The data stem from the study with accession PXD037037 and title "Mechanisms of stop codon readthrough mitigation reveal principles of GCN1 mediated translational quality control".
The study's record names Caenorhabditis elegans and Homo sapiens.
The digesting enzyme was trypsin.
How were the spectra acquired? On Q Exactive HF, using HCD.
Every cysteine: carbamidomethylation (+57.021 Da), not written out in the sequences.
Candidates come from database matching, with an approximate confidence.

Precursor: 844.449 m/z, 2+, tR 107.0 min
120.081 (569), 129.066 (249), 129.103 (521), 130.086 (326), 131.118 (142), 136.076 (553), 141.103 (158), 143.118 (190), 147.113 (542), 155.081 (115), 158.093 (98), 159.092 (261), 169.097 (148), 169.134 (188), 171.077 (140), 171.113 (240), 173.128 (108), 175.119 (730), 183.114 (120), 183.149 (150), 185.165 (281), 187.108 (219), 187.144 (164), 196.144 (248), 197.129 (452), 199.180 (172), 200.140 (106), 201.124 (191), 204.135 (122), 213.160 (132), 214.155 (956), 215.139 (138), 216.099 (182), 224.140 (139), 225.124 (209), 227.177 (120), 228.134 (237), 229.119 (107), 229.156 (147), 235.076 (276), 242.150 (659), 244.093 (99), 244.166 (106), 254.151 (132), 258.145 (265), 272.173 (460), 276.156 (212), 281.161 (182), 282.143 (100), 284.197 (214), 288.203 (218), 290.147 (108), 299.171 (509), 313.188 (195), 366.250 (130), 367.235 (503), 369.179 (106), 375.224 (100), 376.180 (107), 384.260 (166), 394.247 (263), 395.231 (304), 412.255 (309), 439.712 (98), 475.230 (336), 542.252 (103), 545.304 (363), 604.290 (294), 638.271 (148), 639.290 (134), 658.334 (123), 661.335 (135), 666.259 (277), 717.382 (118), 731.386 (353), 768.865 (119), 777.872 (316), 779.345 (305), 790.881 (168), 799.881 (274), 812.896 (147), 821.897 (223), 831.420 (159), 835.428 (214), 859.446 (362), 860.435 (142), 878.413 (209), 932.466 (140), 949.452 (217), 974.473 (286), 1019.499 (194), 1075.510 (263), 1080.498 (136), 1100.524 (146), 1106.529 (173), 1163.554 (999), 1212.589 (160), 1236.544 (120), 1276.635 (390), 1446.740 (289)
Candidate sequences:
1. QIGLIGSSTNLNDVEK | 0.99
Modifications: none | Formula: C71H122N20O27 | Calculated monoisotopic mass: 1686.8788 Da | Intensity explained: 36% | Bond coverage: 13 of 15 | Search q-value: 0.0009 | From protein: Cation transporting ATPase (catp-1, G5EBE7) | Location: 742-757 | Species: Caenorhabditis elegans | Order not fixed by the main ion series: Q1-I2, N12-D13
Annotated peaks:
y11: 1163.55
a2: 214.16
b2: 242.15
y1: 147.11
y1-H2O: 129.10
b3: 299.17
y12: 1276.64
y1-NH3: 130.09
b4: 412.26
b4-NH3: 395.23
y5: 604.29
y14: 1446.74
y2-H2O: 258.15
b4-H2O: 394.25
int IGL: 284.20
y2: 276.16
b2-NH3: 225.12
y9: 1019.50
b3-H2O: 281.16
y10: 1106.53
a4: 384.26
y7: 831.42
y8: 932.47
b2-H2O: 224.14
y6: 717.38
y3: 375.22
b3-NH3: 282.14